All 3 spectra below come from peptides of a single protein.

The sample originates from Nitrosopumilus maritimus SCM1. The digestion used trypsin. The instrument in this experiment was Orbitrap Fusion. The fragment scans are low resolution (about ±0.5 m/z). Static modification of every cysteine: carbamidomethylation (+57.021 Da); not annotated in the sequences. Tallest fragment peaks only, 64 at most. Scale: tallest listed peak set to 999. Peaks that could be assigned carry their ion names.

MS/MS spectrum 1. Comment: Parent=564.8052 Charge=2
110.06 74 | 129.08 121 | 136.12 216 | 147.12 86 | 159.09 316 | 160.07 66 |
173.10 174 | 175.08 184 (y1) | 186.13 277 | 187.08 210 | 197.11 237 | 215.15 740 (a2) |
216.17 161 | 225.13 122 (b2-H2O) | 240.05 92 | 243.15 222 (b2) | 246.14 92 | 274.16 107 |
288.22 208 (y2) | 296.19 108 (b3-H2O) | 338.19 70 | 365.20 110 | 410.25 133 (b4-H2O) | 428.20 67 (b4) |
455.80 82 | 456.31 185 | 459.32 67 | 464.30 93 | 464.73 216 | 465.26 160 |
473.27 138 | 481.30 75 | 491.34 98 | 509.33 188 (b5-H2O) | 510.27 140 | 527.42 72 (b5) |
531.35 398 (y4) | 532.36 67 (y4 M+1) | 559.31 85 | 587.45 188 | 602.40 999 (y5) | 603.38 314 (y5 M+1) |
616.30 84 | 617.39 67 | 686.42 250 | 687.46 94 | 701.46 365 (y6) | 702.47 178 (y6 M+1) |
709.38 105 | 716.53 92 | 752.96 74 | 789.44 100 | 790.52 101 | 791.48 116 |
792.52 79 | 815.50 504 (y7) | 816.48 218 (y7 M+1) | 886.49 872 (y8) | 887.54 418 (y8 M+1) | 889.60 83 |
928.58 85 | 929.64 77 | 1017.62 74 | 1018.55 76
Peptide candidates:
#1 EIANVANEIR [99%]

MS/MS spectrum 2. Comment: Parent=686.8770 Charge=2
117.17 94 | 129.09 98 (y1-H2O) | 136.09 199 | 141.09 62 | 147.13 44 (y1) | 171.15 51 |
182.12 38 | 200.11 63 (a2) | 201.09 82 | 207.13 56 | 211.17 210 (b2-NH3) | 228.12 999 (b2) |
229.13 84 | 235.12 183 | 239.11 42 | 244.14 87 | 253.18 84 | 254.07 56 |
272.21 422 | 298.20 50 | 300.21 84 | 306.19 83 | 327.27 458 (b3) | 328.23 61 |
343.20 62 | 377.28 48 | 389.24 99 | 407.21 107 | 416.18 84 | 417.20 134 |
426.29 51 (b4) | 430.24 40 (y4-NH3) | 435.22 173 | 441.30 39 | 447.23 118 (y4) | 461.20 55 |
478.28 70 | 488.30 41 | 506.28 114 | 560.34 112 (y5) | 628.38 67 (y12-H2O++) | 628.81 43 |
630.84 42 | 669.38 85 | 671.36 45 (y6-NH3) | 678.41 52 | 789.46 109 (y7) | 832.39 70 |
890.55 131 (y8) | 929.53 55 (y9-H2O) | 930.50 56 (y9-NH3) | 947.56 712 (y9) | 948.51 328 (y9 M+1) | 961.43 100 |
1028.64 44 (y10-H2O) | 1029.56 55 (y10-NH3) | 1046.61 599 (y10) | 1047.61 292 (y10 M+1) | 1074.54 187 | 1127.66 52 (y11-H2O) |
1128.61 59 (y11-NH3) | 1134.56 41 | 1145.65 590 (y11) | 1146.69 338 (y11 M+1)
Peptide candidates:
#1 VQVVGTTQINGEK [99%]

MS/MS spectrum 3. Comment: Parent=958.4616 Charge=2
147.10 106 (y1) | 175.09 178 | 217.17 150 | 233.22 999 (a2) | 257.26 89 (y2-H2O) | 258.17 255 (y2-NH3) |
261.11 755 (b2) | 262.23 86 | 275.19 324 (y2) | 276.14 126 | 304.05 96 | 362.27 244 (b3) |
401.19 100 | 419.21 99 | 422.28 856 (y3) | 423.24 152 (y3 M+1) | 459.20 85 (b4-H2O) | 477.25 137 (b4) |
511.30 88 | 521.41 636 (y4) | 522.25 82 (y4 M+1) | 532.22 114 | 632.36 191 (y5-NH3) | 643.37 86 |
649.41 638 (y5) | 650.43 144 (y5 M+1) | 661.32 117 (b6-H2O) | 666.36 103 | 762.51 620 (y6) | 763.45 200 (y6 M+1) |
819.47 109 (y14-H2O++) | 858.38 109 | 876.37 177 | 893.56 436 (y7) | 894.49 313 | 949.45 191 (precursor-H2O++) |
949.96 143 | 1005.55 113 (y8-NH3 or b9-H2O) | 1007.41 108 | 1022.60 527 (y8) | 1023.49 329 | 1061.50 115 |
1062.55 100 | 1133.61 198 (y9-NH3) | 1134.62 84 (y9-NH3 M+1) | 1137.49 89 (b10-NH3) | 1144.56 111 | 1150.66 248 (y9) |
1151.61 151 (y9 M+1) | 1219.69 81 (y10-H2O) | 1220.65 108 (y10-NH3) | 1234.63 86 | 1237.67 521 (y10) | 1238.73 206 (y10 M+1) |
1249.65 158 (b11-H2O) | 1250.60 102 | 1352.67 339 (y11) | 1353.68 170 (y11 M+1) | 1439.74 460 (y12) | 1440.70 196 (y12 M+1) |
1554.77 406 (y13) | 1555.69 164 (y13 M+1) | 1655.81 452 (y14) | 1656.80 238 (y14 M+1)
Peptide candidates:
#1 FLTDSDSQEMLQVFQK [99%]

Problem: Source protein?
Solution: Lysine 2,3-aminomutase related protein (Nmar_1772, A9A3W8).

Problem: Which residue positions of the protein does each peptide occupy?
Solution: EIANVANEIR (100-109), FLTDSDSQEMLQVFQK (243-258), VQVVGTTQINGEK (380-392).

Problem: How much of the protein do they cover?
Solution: The coverage comes to 39 of 448 residues, or 9%.